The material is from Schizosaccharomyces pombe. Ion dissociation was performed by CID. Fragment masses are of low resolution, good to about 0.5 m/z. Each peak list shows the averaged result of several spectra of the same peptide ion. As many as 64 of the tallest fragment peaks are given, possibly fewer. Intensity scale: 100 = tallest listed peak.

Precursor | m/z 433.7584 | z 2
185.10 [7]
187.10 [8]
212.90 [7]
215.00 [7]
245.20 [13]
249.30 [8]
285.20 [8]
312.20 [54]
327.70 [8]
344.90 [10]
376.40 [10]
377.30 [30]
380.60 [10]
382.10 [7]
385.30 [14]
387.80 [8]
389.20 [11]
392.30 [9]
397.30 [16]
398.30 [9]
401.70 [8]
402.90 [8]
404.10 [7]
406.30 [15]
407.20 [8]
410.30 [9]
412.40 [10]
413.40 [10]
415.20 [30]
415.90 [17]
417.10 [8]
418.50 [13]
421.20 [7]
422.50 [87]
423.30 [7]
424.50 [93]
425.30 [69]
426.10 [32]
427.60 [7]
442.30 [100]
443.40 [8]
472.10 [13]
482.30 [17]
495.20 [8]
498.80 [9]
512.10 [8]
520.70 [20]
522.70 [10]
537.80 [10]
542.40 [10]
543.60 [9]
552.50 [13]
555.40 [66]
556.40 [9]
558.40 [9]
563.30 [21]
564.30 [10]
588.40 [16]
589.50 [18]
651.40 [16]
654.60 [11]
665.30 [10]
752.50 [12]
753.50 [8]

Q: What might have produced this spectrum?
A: DPVIGPLR (secure)

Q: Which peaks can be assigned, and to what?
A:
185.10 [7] a2+
187.10 [8] ?
212.90 [7] ?
215.00 [7] ?
245.20 [13] ?
249.30 [8] ?
285.20 [8] ?
312.20 [54] b3+
327.70 [8] ?
344.90 [10] ?
376.40 [10] y7++
377.30 [30] ?
380.60 [10] ?
382.10 [7] ?
385.30 [14] y3+
387.80 [8] ?
389.20 [11] ?
392.30 [9] ?
397.30 [16] ?
398.30 [9] ?
401.70 [8] ?
402.90 [8] ?
404.10 [7] ?
406.30 [15] ?
407.20 [8] ?
410.30 [9] ?
412.40 [10] ?
413.40 [10] ?
415.20 [30] ?
415.90 [17] ?
417.10 [8] ?
418.50 [13] ?
421.20 [7] ?
422.50 [87] ?
423.30 [7] ?
424.50 [93] precursor-H2O++
425.30 [69] ?
426.10 [32] ?
427.60 [7] ?
442.30 [100] y4+
443.40 [8] y4+ M+1
472.10 [13] ?
482.30 [17] b5+
495.20 [8] ?
498.80 [9] ?
512.10 [8] ?
520.70 [20] ?
522.70 [10] ?
537.80 [10] ?
542.40 [10] ?
543.60 [9] ?
552.50 [13] ?
555.40 [66] y5+
556.40 [9] y5+ M+1
558.40 [9] ?
563.30 [21] ?
564.30 [10] ?
588.40 [16] ?
589.50 [18] ?
651.40 [16] ?
654.60 [11] y6+
665.30 [10] ?
752.50 [12] ?
753.50 [8] ?

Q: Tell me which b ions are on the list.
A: b3 and b5.

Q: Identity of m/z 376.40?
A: m/z 376.40 corresponds to y7++, i.e. the last 7 residues (PVIGPLR), charge 2+.

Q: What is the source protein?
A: General transcription and DNA repair factor IIH helicase/translocase subunit XPB (ptr8, O13768), residues 207 to 214.